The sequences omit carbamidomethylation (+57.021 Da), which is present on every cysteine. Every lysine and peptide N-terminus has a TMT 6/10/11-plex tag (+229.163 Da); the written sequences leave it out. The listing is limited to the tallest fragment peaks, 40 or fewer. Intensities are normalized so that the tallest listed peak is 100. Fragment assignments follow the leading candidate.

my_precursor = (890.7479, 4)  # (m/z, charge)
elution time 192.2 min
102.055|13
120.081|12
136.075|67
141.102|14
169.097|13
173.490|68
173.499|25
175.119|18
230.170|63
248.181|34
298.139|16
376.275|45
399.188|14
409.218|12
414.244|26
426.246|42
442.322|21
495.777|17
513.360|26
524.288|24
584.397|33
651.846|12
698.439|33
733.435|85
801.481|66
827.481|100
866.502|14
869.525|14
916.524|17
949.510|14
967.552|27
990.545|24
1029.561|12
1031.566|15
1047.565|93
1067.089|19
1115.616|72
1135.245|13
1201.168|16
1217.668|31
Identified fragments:
- 175.12: y1 +R
- 426.25: y4 +PPG
- 733.44: y7 +PPL
- 949.51: y9 +SE
- 801.48: y13++
- 916.52: y15++ +TE
- 1031.57: y17++ +ET
- 1067.09: y18++ +A
- 1115.62: y19++ +P
- 442.32: b2 +VL
- 513.36: b3 +A
- 584.40: b4 +A
- 698.44: b5 +N
- 827.48: b6 +E
- 990.55: b7 +Y
- 1047.57: b8 +G
- 1217.67: b10 +IG
- 409.22: y4-NH3
- 1029.56: b8-H2O
- 141.10: int. PA-CO
- 169.10: int. PA
- 298.14: int. PAE
- 399.19: int. PAET
- 869.53: int. PVKVSE
- 102.06: E immonium
- 136.08: Y immonium
- 230.17: cleaved tag
Sequences that fit:
  VLAANEYGIGLPAETTEPVKVSEPPLPPGR: very high
Modifications: only the fixed ones; Elemental formula: C156[13C]8H265N37[15N]2O48; Bond coverage: 17 of 29; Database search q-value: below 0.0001; Measured neutral mass: 3558.962 Da; Stretches of unproven order: V1-L2, I9-G10, E14-T15, T16-E17, P18-V21, S22-E23, P24-L26, P27-G29

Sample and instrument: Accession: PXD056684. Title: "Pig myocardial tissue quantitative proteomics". The sample was sourced from Sus scrofa domesticus. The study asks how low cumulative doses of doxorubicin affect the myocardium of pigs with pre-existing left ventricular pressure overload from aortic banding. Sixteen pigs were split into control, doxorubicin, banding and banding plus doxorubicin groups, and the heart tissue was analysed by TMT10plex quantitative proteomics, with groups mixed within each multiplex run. Digest: trypsin. The instrument in this experiment was Orbitrap Fusion; ions were fragmented by HCD.